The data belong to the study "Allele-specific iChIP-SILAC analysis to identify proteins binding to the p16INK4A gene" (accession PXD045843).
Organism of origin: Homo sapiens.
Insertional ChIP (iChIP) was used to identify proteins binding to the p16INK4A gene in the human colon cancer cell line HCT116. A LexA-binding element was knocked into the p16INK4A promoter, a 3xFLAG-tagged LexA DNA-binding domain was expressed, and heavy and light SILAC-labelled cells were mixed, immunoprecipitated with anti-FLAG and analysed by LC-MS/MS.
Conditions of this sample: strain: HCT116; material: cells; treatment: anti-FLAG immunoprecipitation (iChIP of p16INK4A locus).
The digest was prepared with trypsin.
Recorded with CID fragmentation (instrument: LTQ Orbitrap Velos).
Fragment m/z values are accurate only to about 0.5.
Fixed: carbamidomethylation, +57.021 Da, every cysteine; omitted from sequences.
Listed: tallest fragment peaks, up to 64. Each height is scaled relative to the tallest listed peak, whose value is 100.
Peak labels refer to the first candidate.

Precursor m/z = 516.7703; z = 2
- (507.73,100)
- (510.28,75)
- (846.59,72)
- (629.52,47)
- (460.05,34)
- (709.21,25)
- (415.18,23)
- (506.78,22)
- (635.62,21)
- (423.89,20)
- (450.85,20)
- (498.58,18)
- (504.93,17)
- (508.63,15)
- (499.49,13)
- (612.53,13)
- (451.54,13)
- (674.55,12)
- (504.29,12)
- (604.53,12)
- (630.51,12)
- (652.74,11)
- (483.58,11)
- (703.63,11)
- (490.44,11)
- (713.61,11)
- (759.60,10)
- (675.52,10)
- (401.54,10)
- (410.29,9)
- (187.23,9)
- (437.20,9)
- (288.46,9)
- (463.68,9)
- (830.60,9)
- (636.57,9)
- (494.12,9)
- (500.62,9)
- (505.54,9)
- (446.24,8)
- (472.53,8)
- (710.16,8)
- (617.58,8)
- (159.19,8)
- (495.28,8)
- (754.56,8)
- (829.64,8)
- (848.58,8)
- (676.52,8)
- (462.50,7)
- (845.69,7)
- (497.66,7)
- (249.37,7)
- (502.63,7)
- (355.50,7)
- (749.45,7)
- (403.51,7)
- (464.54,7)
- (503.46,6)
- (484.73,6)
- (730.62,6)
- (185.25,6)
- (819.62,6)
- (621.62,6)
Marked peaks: 185.25: y1 +R(+10.01), 355.50: y3 +AV, 483.58: y4 +Q, 612.53: y5 +E, 759.60: y6 +F, 846.59: y7 +S, 423.89: y7++, 187.23: b2 +SV, 749.45: b7, 848.58: b8 +V, 829.64: y7-NH3, 403.51: b4-H2O, 830.60: b8-H2O, 159.19: a2, 507.73: precursor-H2O++
Top hit: SVSFEQAVR(+10.01) (prob. 99%)
Modified residues: a heavy SILAC label on R9
Monoisotopic mass: 1031.5275 Da
Error: -1.4 ppm
Explained intensity: 31%
Bonds covered: 7 of 8
Protein's organism: Homo sapiens
Neutral mass: 1031.526 Da
Residues whose order the peaks leave open: S1-V2